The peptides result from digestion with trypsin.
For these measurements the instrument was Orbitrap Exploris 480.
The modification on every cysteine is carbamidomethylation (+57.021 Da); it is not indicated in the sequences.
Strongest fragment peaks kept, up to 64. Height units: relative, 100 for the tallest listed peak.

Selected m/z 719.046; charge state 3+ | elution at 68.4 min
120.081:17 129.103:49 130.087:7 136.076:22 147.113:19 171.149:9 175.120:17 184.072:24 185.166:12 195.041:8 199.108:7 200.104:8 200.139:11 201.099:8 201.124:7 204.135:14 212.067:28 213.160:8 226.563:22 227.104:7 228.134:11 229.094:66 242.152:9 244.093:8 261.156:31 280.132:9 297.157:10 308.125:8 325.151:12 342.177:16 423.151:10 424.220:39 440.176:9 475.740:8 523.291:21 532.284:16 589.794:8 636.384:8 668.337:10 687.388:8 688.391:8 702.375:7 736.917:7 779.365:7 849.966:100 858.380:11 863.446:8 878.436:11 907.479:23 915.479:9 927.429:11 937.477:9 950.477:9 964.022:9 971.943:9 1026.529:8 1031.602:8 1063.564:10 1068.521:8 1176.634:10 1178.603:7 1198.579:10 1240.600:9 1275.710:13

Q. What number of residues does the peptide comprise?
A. Residues: 20.

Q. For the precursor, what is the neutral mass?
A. The expression (m/z − 1.00728) × 3 evaluates to 2154.116 Da.

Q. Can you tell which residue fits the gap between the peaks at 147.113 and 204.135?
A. The difference is 57.022, which corresponds to glycine (G), residue mass 57.021.

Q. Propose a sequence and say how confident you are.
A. NNLDPEVARDPANLIVYGGK (confident)

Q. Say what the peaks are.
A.
  147.113 y1 +K
  204.135 y2 +G
  261.156 y3 +G
  424.220 y4 +Y
  523.291 y5 +V
  1031.602 y10
  687.388 y13++ +ARD
  736.917 y14++ +V
  849.966 y16++ +PE
  907.479 y17++ +D
  964.022 y18++ +L
  229.094 b2 +NN
  342.177 b3 +L
  129.103 y1-H2O
  130.087 y1-NH3
  212.067 b2-NH3
  325.151 b3-NH3
  440.176 b4-NH3
  201.099 a2
  185.166 IV-CO internal
  199.108 PE-CO internal
  200.139 NL-CO internal
  213.160 IV internal
  227.104 PE internal
  228.134 NL internal
  668.337 PEVARD internal
  136.076 Y immonium

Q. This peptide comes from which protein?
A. Urocanate hydratase (hutU, H9UEG2), residues 29 to 48.

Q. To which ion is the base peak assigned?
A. The ion at m/z 849.966 is y16++, corresponding to the last 16 residues (PEVARDPANLIVYGGK), charge 2+.

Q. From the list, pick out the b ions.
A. b2 and b3.